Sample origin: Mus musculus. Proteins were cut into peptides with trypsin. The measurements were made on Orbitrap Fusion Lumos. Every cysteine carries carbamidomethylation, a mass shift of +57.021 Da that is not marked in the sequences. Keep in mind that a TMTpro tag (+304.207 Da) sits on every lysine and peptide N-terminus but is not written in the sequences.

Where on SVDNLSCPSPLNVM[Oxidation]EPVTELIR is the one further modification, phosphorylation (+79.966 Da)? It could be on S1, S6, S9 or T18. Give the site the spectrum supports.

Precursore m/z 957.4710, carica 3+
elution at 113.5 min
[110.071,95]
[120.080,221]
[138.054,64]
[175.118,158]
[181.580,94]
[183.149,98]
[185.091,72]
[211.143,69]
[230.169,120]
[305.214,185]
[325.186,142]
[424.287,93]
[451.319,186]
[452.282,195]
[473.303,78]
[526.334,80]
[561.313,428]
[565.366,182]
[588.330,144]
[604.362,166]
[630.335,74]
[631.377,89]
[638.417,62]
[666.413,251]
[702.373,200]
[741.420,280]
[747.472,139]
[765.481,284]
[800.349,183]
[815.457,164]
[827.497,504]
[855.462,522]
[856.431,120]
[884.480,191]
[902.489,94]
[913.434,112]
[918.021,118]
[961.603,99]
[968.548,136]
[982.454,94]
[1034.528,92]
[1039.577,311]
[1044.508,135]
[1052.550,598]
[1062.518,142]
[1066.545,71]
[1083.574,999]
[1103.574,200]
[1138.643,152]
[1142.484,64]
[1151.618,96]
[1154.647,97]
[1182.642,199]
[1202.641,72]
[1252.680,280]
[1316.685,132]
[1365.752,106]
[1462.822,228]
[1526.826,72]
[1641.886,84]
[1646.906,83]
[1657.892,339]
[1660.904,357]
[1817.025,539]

S[Phospho]VDNLSCPSPLNVM[Oxidation]EPVTELIR, with S1 as the site. The fragment evidence, b4+ at 800.349 and b5+ at 913.434, agrees with S1 but not with S6. Looking at b4+ at 800.349 and b5+ at 913.434, the match is with S1, not with S9. The ion evidence from b4+ at 800.349, y7+ at 827.497 and y9+ at 1103.574 matches a modified S1 and not a modification on T18.

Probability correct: 0.99
Peak labels: 175.118 -> y1+; 305.214 -> whole tag; 325.186 -> int(PLN); 473.303 -> b2-H3PO4+; 588.330 -> b3-H3PO4+; 631.377 -> y5+; 702.373 -> b4-H3PO4+; 800.349 -> b4+; 815.457 -> b5-H3PO4+; 827.497 -> y7+; 902.489 -> b6-H3PO4+; 913.434 -> b5+; 982.454 -> b6-H2O+; 1039.577 -> y9-CH4SO+; 1062.518 -> b7-H3PO4+; 1103.574 -> y9+; 1138.643 -> y10-CH4SO+; 1142.484 -> b7-H2O+; 1202.641 -> y10+; 1252.680 -> y11-CH4SO+; 1316.685 -> y11+; 1462.822 -> y13-CH4SO+; 1526.826 -> y13+; 1646.906 -> y15-CH4SO+